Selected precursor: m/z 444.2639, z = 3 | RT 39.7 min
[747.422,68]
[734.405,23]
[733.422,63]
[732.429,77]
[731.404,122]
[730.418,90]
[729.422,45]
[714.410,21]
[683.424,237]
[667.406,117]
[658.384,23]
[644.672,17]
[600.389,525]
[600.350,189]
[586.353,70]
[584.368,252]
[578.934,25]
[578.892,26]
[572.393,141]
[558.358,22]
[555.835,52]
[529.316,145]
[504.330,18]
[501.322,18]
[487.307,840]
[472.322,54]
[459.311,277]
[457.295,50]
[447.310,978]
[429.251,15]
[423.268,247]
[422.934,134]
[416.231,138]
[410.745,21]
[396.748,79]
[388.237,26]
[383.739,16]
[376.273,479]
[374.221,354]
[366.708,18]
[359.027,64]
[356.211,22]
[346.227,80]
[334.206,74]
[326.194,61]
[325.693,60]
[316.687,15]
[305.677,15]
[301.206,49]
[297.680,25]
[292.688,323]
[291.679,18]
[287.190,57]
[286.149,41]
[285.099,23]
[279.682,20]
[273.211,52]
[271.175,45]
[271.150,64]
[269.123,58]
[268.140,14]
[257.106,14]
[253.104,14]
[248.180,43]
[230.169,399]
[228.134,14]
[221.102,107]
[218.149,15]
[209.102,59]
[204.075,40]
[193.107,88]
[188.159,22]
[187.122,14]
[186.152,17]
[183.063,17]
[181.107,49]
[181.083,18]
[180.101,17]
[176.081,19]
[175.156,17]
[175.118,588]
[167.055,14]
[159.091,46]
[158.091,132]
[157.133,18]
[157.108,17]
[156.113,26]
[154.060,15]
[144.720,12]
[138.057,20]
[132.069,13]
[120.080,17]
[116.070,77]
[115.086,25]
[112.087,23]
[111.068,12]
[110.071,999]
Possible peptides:
1. [TMT6plex]-GSLIM[Oxidation]HAK[TMT6plex] - 90%
Modified residues: a TMT 6/10/11-plex tag on the N-terminus, oxidation on M5 and a TMT 6/10/11-plex tag on K8
Theoretical neutral mass: 1329.7844 Da
Share of listed intensity explained: 63%
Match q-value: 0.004
Protein's organism: Mus musculus
Matched peaks:
110.071: Imm-H
181.107: internal HA-CO
209.102: internal HA
230.169: cleaved tag
257.106: internal M[Oxidation]H-CO
285.099: internal M[Oxidation]H
287.190: b(1)
292.688: y(3)^2+
346.227: a(2)
356.211: b(2)-H2O
374.221: b(2)
376.273: y(1)
422.934: prec-CH4SO^3+
447.310: y(2)
459.311: a(3)
487.307: b(3)
572.393: a(4)
584.368: y(3)
600.389: b(4)
667.406: y(4)-CH4SO
683.424: b(5)-CH4SO
731.404: y(4)
747.422: b(5)

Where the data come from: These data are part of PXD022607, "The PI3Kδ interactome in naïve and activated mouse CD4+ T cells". The sample under study is from Mus musculus. Experimental condition: material: CD4+ T cell blasts; extract: streptavidin affinity purification; mixed: p110δ-AviTag vs control pull-down, unstimulated vs TCR-stimulated. The protein sample was treated with trypsin for digestion. Acquisition: HCD on Q Exactive Plus.